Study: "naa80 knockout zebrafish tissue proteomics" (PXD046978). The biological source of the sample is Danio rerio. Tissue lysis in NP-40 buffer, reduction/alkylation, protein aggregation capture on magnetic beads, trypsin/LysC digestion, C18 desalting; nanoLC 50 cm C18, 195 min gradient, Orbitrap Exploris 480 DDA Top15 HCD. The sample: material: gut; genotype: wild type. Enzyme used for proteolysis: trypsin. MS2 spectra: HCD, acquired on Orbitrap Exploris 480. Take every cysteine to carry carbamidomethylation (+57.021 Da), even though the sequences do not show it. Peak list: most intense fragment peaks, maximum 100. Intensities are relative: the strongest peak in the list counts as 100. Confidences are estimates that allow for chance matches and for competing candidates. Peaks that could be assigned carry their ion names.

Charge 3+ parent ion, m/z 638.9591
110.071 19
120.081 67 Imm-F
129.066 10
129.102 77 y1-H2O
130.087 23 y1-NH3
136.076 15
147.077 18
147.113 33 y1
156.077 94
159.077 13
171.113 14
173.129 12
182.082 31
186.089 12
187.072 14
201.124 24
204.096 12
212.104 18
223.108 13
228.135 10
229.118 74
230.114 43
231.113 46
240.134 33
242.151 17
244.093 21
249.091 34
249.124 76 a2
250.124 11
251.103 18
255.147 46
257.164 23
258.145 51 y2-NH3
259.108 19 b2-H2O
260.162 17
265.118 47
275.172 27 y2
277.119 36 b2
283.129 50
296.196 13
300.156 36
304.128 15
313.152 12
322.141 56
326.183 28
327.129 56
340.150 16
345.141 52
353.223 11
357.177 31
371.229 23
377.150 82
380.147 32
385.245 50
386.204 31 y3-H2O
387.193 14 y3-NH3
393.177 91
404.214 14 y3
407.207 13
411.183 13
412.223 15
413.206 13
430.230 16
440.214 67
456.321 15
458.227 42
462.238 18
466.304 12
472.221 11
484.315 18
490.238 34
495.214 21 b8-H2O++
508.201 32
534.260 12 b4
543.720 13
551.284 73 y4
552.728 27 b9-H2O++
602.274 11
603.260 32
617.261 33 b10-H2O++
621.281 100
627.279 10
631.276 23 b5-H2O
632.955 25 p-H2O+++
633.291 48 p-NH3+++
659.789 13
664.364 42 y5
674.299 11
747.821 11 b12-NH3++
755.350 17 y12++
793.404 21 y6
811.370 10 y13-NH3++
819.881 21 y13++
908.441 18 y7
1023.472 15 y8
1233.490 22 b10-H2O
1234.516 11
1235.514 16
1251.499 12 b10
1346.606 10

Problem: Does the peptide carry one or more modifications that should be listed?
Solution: Modifications to report: none.

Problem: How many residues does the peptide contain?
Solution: A total of 15 residues.

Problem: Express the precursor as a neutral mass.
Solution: Mass (neutral) 1913.855 Da, computed as (m/z − 1.00728) × 3.

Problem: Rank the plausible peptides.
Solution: EFEKDKDDDEIFEQK
Est. probability: 99%

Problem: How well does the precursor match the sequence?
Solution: With a calculated m/z of 638.9583, the error comes to +1.3 ppm.

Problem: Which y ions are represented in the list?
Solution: y1, y2, y3, y4, y5, y6, y7, y8, y12 and y13.

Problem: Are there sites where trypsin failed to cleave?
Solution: Uncut after K4 and K6; total 2.

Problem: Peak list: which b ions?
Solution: b2, b4 and b10.